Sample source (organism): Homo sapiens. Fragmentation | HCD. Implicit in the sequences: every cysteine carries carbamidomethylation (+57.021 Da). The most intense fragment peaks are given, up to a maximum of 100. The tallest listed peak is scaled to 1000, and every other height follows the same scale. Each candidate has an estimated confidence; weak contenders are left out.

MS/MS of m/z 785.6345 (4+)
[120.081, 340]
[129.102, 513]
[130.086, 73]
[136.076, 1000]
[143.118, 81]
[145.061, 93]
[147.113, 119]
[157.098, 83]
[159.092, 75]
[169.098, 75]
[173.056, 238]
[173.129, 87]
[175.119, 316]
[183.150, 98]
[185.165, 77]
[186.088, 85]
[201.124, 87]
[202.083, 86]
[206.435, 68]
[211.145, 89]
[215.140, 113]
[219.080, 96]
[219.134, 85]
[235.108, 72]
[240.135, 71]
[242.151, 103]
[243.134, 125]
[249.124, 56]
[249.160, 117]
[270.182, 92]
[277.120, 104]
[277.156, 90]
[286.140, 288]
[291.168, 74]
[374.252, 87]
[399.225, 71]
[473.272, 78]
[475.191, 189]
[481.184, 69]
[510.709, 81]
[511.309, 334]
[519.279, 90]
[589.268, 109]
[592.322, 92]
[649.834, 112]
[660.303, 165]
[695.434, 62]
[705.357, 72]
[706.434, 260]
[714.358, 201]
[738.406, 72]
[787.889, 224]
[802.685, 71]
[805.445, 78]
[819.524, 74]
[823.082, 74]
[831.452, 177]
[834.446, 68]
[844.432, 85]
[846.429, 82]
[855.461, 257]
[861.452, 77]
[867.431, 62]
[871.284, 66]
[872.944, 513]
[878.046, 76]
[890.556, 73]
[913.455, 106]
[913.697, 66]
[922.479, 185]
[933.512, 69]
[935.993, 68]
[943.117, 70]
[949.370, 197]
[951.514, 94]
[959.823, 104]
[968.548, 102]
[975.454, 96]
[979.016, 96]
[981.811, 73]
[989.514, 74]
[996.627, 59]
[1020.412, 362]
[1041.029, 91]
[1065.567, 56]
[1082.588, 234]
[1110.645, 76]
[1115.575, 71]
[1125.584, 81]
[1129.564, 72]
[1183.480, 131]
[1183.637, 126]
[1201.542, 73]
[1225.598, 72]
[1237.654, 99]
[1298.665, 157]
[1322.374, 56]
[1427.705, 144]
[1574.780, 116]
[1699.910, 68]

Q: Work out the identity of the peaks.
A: 175.12 [y1 +R], 374.25 [y3 +AK], 511.31 [y4 +H], 695.43 [y6 +AI], 855.46 [y7 +C], 968.55 [y8 +L], 1082.59 [y9 +N], 1183.64 [y10 +T], 592.32 [y10^2+], 1298.67 [y11 +D], 649.83 [y11^2+], 1427.71 [y12 +E], 714.36 [y12^2+], 1574.78 [y13 +F], 787.89 [y13^2+], 844.43 [y14^2+ +L], 872.94 [y15^2+ +G], 922.48 [y16^2+ +V], 979.02 [y17^2+ +L], 219.08 [b2 +M[Oxidation]A], 589.27 [b5 +LQE], 660.30 [b6 +A], 949.37 [b8 +CE], 1020.41 [b9 +A], 1183.48 [b10 +Y], 951.51 [y8-NH3], 1065.57 [y9-NH3], 705.36 [y12-H2O^2+], 129.10 [internal VG-CO], 157.10 [internal VG], 235.11 [internal AY], 242.15 [internal LQ], 249.12 [internal FE-CO], 249.16 [internal YL-CO], 270.18 [internal LVG], 277.12 [internal FE], 277.16 [internal YL], 120.08 [Imm-F], 136.08 [Imm-Y]

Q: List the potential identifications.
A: M[Oxidation]ALQEACEAYLVGLFEDTNLCAIHAKR, probability 99%

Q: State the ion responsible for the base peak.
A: The ion at m/z 136.076 is Imm-Y, corresponding to the immonium ion of tyrosine.